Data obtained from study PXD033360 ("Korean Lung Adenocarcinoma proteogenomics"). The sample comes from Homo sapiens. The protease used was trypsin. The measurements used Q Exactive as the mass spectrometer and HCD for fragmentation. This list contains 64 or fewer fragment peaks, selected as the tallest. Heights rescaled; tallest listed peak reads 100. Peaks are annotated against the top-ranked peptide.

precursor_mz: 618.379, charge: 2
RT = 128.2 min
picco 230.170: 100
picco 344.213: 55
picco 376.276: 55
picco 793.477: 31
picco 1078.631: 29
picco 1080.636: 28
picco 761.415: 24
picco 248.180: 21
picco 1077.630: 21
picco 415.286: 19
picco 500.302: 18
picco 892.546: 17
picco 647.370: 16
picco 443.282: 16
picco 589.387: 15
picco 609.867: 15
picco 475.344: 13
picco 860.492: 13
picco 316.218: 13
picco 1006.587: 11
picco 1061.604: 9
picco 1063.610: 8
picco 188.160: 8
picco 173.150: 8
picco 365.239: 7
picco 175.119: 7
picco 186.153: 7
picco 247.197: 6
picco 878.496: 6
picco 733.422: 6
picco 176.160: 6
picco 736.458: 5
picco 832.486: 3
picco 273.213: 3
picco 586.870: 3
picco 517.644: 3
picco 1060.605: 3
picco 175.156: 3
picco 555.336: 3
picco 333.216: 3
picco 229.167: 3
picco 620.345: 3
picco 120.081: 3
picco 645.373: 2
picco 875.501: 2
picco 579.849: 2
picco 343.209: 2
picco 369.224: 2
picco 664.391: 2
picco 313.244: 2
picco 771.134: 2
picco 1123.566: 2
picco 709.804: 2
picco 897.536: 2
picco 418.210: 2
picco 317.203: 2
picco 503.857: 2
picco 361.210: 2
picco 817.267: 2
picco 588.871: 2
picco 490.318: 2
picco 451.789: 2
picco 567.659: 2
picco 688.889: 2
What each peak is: 230.170 -> whole tag; 344.213 -> b1; 376.276 -> y1; 793.477 -> y5; 761.415 -> b5; 415.286 -> a2; 500.302 -> b3; 892.546 -> y6; 647.370 -> b4; 443.282 -> b2; 589.387 -> y3; 609.867 -> precursor-17^2; 475.344 -> y2; 316.218 -> a1; 733.422 -> a5; 736.458 -> y4; 120.081 -> immonium F; 418.210 -> int VGFN
Proposed sequence: [+229.1629]-NVGFNVK[+229.1629]
Certainty: confident
Calculated monoisotopic mass: 1234.7440 Da
Intensity explained: 61%
Backbone bonds with an ion: 6 of 6
Order not fixed by the main ion series: none